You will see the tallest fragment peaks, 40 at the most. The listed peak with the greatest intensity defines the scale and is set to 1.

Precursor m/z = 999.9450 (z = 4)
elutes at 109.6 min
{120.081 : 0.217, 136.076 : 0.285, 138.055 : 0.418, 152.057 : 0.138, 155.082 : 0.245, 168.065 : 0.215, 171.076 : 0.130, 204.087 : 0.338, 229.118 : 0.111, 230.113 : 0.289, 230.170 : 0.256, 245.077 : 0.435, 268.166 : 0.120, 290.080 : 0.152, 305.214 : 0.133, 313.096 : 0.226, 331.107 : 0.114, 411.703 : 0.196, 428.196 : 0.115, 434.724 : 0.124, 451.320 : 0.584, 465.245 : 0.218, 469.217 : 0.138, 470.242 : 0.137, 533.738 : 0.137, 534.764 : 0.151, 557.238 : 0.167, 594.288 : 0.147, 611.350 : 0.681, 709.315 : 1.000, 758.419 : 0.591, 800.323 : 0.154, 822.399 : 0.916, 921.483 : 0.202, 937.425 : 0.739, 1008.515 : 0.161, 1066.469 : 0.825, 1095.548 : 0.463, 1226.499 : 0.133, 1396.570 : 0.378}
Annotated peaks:
451.320,y1
611.350,y2
758.419,y3
921.483,y4
1008.515,y5
1095.548,y6
465.245,b1
594.288,b2
709.315,b3
822.399,b4
937.425,b5
1066.469,b6
1226.499,b7
1396.570,b9-H2O
155.082,internal-PG
229.118,internal-DI
245.077,internal-ED
268.166,internal-IPG
290.080,internal-EC[+57.0215]
428.196,internal-PGIC[+57.0215]
557.238,internal-PGIC[+57.0215]E
120.081,immonium F
136.076,immonium Y
305.214,whole tag
ID: [+304.2071]-C[+57.0215]EDIDEC[+57.0215]STIPGIC[+57.0215]EGGEC[+57.0215]TNTVSSYFC[+57.0215]K[+304.2071], high
Theoretical neutral mass: 3995.7489 Da
Explained intensity: 74%
Cleavages seen: 13 of 28
Protein match: Fibrillin-1 (FBN1, P35555)
Neutral mass: 3995.751 Da
Residues the ladder does not order: S8-V23

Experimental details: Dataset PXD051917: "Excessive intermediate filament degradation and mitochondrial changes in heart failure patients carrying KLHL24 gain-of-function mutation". Organism of origin: Homo sapiens. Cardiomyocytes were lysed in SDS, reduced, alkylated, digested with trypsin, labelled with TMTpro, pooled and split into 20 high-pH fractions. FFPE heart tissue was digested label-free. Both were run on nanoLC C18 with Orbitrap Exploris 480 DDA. Protease used: trypsin. Fragmentation by HCD; spectra measured on Orbitrap Exploris 480.